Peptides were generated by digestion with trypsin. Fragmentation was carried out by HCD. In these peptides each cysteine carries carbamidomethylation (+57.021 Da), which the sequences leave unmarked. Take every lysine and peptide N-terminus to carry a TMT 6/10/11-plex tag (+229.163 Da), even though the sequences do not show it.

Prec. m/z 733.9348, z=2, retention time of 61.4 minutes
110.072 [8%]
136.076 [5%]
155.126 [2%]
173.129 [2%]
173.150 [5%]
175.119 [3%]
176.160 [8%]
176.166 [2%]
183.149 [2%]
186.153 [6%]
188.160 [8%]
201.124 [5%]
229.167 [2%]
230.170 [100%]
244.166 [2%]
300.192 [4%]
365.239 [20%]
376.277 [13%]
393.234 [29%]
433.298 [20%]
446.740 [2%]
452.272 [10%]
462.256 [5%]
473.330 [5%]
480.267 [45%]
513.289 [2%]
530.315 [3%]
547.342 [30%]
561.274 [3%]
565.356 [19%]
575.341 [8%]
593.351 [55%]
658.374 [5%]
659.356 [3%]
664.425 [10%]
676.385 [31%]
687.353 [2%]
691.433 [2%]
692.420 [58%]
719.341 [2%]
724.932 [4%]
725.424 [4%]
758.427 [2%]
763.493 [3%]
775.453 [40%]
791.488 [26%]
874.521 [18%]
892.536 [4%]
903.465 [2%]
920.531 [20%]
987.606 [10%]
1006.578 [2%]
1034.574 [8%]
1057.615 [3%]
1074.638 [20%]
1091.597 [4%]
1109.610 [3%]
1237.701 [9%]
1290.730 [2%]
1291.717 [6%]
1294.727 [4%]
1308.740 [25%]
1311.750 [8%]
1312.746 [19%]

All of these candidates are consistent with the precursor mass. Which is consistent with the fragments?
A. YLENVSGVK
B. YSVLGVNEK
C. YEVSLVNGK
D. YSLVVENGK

YSLVVENGK (D).

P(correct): 0.99
Peak identities:
136.076 imm Y
173.129 internal SL-CO
201.124 internal SL
230.170 tag ion
300.192 internal SLV
365.239 a1
376.277 y1
393.234 b1
433.298 y2
452.272 a2
462.256 b2-H2O
480.267 b2
530.315 y3-NH3
547.342 y3
565.356 a3
575.341 b3-H2O
593.351 b3
658.374 y4-H2O
659.356 y4-NH3
664.425 a4
676.385 y4
692.420 b4
724.932 precursor-H2O^2
725.424 precursor-NH3^2
758.427 y5-NH3
763.493 a5
775.453 y5
791.488 b5
874.521 y6
892.536 a6
920.531 b6
987.606 y7
1006.578 a7
1034.574 b7
1057.615 y8-NH3
1074.638 y8
1091.597 b8